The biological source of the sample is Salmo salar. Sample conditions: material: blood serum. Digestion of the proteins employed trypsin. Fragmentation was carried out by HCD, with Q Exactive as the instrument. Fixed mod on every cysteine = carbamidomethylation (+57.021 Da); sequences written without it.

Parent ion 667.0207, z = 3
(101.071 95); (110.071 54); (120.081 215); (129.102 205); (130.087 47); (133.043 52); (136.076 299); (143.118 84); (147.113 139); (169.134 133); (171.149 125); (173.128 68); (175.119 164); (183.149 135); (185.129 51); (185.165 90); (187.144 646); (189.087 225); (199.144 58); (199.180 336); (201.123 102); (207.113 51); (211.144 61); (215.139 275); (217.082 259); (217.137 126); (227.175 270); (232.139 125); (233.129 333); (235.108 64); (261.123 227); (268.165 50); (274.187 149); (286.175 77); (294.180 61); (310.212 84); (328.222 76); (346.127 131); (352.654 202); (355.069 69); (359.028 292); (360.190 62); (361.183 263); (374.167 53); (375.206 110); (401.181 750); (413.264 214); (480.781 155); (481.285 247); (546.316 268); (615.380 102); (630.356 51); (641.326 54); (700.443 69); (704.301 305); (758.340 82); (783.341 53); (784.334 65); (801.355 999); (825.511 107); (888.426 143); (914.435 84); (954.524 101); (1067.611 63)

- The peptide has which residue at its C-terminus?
  Residue: arginine (R).

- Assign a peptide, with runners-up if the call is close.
  ILTVTSGQATLIPPMDEGR
Assignment confidence: 99%
Alternatives: none

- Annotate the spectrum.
  175.119	y1
232.139	y2
361.183	y3
704.301	y6
352.654	y6^2
801.355	y7
401.181	y7^2
914.435	y8
227.175	b2
328.222	b3
783.341	y7-18
784.334	y7-17
310.212	b3-18
954.524	b10-18
1067.611	b11-18
199.180	a2
268.165	int. ATL-18
286.175	int. ATL
374.167	int. TSGQ
101.071	Imm-Q

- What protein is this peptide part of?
  Apolipoprotein B-100 (LOC106571178, A0A1S3M854), residues 938 to 956.

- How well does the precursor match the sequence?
  That is an error of -2.7 ppm, since the calculated m/z is 667.0225.

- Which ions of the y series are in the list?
  y1, y2, y3, y6, y7 and y8.

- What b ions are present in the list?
  b2 and b3.